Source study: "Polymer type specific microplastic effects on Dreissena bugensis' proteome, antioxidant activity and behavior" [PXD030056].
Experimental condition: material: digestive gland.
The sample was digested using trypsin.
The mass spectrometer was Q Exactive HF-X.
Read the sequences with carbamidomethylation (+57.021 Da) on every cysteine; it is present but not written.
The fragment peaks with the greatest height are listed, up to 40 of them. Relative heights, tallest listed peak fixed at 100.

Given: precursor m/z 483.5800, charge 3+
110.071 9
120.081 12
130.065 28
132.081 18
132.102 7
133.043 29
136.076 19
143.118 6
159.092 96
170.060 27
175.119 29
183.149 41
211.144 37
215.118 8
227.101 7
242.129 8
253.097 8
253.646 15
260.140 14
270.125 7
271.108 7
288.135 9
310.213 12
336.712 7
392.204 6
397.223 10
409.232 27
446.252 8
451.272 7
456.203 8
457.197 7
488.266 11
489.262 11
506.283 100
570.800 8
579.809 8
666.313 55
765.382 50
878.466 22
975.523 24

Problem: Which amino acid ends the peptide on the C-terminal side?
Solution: Arginine, i.e. R.

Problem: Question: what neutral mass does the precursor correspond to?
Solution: A neutral mass of 1447.718 Da follows from (m/z − 1.00728) × 3.

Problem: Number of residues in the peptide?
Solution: The peptide has 11 residues.

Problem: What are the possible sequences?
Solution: WTWPLVCPPHR
Confidence: secure, 99%

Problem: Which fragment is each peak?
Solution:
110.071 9 imm(H)
120.081 12 ?
130.065 28 ?
132.081 18 ?
132.102 7 ?
133.043 29 imm(C(cam))
136.076 19 ?
143.118 6 ?
159.092 96 imm(W)
170.060 27 ?
175.119 29 y1
183.149 41 internal-PL-28
211.144 37 internal-PL
215.118 8 ?
227.101 7 ?
242.129 8 ?
253.097 8 ?
253.646 15 y4^2
260.140 14 a2
270.125 7 b2-18
271.108 7 ?
288.135 9 b2
310.213 12 internal-PLV
336.712 7 ?
392.204 6 y3-17
397.223 10 internal-WPL
409.232 27 y3
446.252 8 ?
451.272 7 ?
456.203 8 b3-18
457.197 7 ?
488.266 11 y8^2
489.262 11 y4-17
506.283 100 y4
570.800 8 ?
579.809 8 ?
666.313 55 y5
765.382 50 y6
878.466 22 y7
975.523 24 y8

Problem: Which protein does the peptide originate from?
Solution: Jacalin-type lectin domain-containing protein (DPMN_031957, A0A9D4M326, Dreissena polymorpha), residues 266 to 276.

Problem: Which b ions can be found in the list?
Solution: b2.

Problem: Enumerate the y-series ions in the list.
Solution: y1, y3, y4, y5, y6, y7 and y8.

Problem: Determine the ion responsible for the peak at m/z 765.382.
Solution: Peak m/z 765.382 -> y6: the last 6 residues (VCPPHR), charge 1+.